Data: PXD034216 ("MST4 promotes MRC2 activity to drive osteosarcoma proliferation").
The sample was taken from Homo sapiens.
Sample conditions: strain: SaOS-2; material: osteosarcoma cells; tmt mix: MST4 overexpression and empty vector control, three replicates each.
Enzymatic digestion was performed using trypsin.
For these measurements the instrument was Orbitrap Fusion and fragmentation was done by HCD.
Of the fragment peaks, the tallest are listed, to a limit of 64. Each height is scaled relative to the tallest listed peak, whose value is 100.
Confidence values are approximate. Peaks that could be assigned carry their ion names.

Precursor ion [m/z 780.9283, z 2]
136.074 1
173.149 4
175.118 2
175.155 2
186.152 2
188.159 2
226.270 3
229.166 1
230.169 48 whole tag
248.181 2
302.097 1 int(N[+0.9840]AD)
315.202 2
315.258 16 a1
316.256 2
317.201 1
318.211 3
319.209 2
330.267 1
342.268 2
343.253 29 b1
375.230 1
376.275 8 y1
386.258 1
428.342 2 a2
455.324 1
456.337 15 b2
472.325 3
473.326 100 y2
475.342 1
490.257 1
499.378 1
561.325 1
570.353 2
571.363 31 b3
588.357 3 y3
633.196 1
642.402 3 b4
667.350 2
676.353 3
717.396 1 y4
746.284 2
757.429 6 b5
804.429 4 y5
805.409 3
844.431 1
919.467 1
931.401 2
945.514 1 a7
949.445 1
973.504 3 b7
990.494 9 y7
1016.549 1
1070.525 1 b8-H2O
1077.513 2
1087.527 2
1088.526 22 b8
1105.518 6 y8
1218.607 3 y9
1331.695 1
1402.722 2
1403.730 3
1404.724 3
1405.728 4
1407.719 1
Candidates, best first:
  [+229.1629]-IIN[+0.9840]ADSEDPK[+229.1629] 99%
Mods: a TMT 6/10/11-plex tag on the N-terminus, deamidation on N3 and a TMT 6/10/11-plex tag on K10
Bonds covered: 9 of 9
From protein: 26S proteasome regulatory subunit 7 (PSMC2, P35998)
Measured neutral mass: 1559.842 Da
Residues the ladder does not order: none